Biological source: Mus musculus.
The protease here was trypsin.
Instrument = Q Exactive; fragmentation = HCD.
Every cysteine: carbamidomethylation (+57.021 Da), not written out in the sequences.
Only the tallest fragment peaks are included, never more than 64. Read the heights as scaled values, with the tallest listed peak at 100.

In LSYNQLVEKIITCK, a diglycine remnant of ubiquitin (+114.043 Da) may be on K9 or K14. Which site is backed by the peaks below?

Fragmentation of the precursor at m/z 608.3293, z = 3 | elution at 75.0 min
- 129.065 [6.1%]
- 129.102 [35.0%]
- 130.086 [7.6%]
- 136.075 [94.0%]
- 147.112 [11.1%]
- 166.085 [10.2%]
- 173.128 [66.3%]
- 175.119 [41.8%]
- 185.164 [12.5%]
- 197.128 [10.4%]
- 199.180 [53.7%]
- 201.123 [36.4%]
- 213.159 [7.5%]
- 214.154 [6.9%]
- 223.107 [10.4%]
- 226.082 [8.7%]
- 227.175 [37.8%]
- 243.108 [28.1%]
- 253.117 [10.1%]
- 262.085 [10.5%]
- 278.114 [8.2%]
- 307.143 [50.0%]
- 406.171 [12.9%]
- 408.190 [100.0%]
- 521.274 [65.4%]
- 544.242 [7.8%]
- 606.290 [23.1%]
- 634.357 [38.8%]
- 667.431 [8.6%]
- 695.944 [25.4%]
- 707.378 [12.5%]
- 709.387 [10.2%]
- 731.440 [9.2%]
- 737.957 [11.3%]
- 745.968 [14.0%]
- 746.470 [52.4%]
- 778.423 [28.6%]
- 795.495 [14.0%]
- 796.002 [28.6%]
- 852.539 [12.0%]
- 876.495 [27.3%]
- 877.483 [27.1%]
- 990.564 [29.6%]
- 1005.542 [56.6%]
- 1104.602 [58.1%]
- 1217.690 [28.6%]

The evidence from y2 at 307.143, y3 at 408.190 and y4 at 521.274 fits K9 and not K14. The peptide is LSYNQLVEK[+114.0429]IITCK; the site is K9.

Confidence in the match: confident, 99%
Annotated peaks:
- 129.102: y1-H2O
- 130.086: y1-NH3
- 136.075: Y immonium
- 147.112: y1
- 173.128: a2
- 185.164: internal LV-CO
- 199.180: internal II-CO
- 201.123: b2
- 213.159: internal LV
- 227.175: internal II
- 243.108: internal NQ
- 262.085: internal TC
- 278.114: internal YN
- 307.143: y2
- 406.171: internal YNQ
- 408.190: y3
- 521.274: y4
- 606.290: b5
- 634.357: y5
- 876.495: y6
- 1005.542: y7
- 1104.602: y8
- 1217.690: y9